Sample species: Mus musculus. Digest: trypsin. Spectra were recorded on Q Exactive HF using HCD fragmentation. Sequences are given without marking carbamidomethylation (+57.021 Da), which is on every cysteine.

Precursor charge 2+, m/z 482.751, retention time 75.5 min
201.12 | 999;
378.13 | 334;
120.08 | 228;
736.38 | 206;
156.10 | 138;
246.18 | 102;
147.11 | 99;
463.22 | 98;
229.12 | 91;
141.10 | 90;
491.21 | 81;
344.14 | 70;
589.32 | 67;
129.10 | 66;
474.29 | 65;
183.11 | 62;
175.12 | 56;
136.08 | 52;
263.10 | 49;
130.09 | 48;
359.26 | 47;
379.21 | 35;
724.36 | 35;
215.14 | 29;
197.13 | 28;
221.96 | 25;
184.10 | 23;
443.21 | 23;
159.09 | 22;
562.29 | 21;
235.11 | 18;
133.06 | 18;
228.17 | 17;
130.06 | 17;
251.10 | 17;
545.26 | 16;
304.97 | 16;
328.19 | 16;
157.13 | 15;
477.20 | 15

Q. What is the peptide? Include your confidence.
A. DIFDDLVK (confidence 99%)

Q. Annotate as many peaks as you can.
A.
  120.08 F immonium
  129.10 y1-H2O
  130.09 y1-NH3
  147.11 y1
  201.12 a2
  228.17 y2-H2O
  229.12 b2
  235.11 int(FD-CO)
  246.18 y2
  263.10 int(FD)
  328.19 int(DLV)
  344.14 int(DDL)
  359.26 y3
  378.13 int(FDD)
  443.21 int(DDLV)
  463.22 a4
  474.29 y4
  491.21 b4
  589.32 y5
  736.38 y6